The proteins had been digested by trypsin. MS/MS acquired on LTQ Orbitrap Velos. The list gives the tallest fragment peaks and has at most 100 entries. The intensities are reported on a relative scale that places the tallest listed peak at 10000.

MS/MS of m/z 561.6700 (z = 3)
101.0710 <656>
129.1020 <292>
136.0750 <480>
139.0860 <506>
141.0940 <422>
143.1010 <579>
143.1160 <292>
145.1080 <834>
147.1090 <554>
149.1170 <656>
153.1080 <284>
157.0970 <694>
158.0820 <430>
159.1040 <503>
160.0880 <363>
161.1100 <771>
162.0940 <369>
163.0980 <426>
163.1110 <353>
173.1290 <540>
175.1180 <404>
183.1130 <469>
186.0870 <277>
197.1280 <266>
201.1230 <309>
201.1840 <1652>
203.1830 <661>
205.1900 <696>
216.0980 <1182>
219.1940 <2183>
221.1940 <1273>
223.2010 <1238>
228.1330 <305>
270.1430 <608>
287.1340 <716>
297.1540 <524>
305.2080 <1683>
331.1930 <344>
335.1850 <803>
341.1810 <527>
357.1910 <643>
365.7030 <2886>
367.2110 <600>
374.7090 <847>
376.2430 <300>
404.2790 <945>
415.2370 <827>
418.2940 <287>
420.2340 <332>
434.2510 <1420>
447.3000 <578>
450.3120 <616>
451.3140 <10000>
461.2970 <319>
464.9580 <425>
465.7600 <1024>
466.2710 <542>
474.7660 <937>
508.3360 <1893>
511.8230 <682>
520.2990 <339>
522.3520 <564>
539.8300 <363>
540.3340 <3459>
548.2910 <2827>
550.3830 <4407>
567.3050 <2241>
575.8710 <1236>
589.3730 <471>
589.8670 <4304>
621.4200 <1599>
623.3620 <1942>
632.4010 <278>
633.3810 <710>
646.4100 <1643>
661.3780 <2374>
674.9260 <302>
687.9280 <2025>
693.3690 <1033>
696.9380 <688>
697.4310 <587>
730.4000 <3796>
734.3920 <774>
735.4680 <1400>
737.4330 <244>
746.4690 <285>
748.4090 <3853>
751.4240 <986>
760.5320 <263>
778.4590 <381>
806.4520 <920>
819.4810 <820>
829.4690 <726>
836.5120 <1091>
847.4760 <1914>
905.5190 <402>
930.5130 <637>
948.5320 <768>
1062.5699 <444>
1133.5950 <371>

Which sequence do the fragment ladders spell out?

A neutral mass of 1681.988 Da follows from the precursor at m/z 561.6700 with charge 3+.

From the C-terminus, the y series, with water plus one proton (19.018) as its origin:
y1 451.3140: +432.2962 = K(+304.21)
y2 550.3830: +99.0690 = V
y3 621.4200: +71.0370 = A
y4 735.4680: +114.0480 = N
y5 836.5120: +101.0440 = T
Gap between the last y ion and the whole peptide (MH+): 846.48 = unidentified residues

b-ion series, N-terminus onward, starting at 1.007 (a proton):
b1 434.2510: +433.2437 = E with the terminal +304.21
b2 548.2910: +114.0400 = N
b3 661.3780: +113.0870 = L/I
b4 748.4090: +87.0310 = S
b5 847.4760: +99.0670 = V
b6 948.5320: +101.0560 = T
b7 1062.5699: +114.0379 = N
b8 1133.5950: +71.0251 = A
Delta mass, final b ion to full peptide (MH+ minus water): 531.39 = unidentified residues

Matched to [iTRAQ8plex]-ENLSVTNAVK[iTRAQ8plex], 1681.982 Da calc. Note that the steps do not separate L from I.

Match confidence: near certain
Annotation:
* 451.31 = y1
* 550.38 = y2
* 748.41 = b4
* 730.40 = b4-H2O
* 548.29 = b2
* 661.38 = b3
* 847.48 = b5
* 305.21 = whole tag
* 621.42 = y3
* 434.25 = b1
* 735.47 = y4
* 836.51 = y5
* 819.48 = y5-NH3
* 948.53 = b6
* 829.47 = b5-H2O
* 287.13 = int(TNA)
* 633.38 = a3
* 930.51 = b6-H2O
* 1062.57 = b7
* 1133.60 = b8
* 520.30 = a2